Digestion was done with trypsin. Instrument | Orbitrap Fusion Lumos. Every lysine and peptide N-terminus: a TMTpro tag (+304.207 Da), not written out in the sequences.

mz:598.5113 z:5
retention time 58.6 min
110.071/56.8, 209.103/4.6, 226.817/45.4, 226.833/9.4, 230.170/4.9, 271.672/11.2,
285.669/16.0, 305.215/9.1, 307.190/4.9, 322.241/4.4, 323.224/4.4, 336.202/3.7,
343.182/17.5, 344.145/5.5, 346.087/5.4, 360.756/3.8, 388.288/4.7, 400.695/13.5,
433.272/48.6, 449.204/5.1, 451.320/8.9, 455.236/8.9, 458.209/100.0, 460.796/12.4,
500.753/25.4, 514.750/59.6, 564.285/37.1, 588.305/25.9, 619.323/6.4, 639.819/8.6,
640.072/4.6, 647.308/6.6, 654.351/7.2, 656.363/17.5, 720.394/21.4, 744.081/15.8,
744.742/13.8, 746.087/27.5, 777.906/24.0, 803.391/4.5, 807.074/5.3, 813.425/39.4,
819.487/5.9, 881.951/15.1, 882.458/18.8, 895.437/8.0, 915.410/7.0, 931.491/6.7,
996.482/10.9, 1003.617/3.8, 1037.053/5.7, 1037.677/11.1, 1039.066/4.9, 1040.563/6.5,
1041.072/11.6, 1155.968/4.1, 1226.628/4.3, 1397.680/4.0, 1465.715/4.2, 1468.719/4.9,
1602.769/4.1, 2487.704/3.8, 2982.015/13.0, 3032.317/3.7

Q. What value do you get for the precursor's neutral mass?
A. 2987.520 Da; that is (m/z − 1.00728) times 5.

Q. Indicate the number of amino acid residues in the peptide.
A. It contains 20 residues.

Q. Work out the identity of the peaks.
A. {"y3++ +LKR": 360.756, "y5++ +AE": 460.796, "y8++ +FDE": 656.363, "y9++ +Q": 720.394, "y10++ +D": 777.906, "y11++ +A": 813.425, "y12++ +H": 881.951, "y12+++": 588.305, "y13++ +V": 931.491, "y14+++ +V": 654.351, "y18+++": 807.074, "b1 +Q": 433.272, "b2++ +H": 285.669, "b3++ +D": 343.182, "b4++ +D": 400.695, "b5 +D": 915.410, "b5++": 458.209, "b6++ +I": 514.750, "b7++ +V": 564.285, "b8 +V": 1226.628, "b9+++ +H": 455.236, "b14+++": 647.308, "b5-H2O++": 449.204, "HA internal": 209.103, "VVH internal": 336.202, "DDI internal": 344.145, "DDD internal": 346.087, "H immonium": 110.071, "tag ion": 305.215, "y12++ isotope": 882.458}

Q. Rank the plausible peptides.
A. QHDDDIVVHADQFDEAELKR (0.99)

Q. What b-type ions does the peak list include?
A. b1, b2, b3, b4, b5, b6, b7, b8, b9 and b14.